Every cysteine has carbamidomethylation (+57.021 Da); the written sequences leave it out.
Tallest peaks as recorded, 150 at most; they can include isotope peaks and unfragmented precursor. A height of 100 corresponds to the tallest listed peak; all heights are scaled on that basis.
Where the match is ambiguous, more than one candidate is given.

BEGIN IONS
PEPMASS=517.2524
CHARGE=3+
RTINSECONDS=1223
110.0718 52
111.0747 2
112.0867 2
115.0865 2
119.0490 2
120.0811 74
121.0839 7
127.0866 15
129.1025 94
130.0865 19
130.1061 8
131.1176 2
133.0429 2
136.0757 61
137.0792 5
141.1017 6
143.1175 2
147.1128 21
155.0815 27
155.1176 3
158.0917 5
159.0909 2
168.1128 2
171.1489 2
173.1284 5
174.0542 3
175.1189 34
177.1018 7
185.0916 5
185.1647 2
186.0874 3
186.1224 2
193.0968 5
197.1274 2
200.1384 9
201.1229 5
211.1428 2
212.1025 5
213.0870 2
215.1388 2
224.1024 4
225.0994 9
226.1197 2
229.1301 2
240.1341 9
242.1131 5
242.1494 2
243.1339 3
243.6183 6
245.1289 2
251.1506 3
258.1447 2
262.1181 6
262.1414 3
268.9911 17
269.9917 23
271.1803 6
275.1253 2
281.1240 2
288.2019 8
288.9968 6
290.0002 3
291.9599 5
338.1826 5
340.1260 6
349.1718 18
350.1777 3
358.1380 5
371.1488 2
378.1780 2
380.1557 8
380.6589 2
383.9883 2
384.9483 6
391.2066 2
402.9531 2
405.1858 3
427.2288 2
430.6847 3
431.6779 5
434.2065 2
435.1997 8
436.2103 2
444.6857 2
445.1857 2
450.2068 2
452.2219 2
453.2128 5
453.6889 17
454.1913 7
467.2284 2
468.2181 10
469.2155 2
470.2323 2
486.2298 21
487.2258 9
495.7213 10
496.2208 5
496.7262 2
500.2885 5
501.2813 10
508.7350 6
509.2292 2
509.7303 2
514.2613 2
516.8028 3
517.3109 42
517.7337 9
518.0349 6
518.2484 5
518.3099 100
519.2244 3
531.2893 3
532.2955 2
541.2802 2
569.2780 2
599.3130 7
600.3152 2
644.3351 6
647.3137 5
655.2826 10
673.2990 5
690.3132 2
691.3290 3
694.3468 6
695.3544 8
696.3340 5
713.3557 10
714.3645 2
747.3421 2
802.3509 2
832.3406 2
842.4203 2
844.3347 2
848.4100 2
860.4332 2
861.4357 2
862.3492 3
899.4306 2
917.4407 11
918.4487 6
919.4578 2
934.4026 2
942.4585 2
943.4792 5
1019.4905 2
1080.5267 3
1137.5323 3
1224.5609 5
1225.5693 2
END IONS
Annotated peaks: 147.1128 -> y_1 +K, 262.1414 -> y_2 +D, 349.1718 -> y_3 +S, 486.2298 -> y_4 +H, 243.6183 -> y_4(2+), 599.3130 -> y_5 +L, 713.3557 -> y_6 +N, 860.4332 -> y_7 +F, 917.4407 -> y_8 +G, 1137.5323 -> y_10 +GY, 1224.5609 -> y_11 +S, 229.1301 -> b_2 +(carb)-KG, 470.2323 -> b_5 +PSG, 690.3132 -> b_7 +YG, 129.1025 -> y_1-18, 130.0865 -> y_1-17, 468.2181 -> y_4-18, 695.3544 -> y_6-18, 696.3340 -> y_6-17, 842.4203 -> y_7-18, 899.4306 -> y_8-18, 212.1025 -> b_2-17, 155.0815 -> b_3-17(2+), 452.2219 -> b_5-18, 453.2128 -> b_5-17, 673.2990 -> b_7-17, 934.4026 -> b_9-17, 185.0916 -> int PS, 224.1024 -> int GPS-18, 225.0994 -> int HS, 242.1131 -> int GPS, 251.1506 -> int LH, 262.1181 -> int FN, 338.1826 -> int LHS, 340.1260 -> int HSD, 110.0718 -> immonium H, 120.0811 -> immonium F, 136.0757 -> immonium Y, 111.0747 -> immonium H isotope, 121.0839 -> immonium F isotope, 130.1061 -> y_1-18 isotope, 137.0792 -> immonium Y isotope, 350.1777 -> y_3 isotope, 600.3152 -> y_5 isotope, 714.3645 -> y_6 isotope, 861.4357 -> y_7 isotope, 918.4487 -> y_8 isotope, 919.4578 -> y_8 2nd isotope, 1225.5693 -> y_11 isotope
Sequence: (carb)-KGPSGYGFNLHSDK
Certainty: secure, 99%
PTMs: carbamylation on the N-terminus
Calculated mass: 1548.7321 Da
Mass error: +2.1 ppm
Taxon: Homo sapiens
Stretches of unproven order: K1-G2

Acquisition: The biological source of the sample is Homo sapiens. Sample conditions: material: lung tissue; clinical group: lung squamous cell carcinoma tumor; method: label-free LC-MS/MS, Q Exactive, basic reversed-phase fractionation; fraction: bRPLC fraction 04. Protein cleavage by trypsin. The experiment used HCD for fragmentation.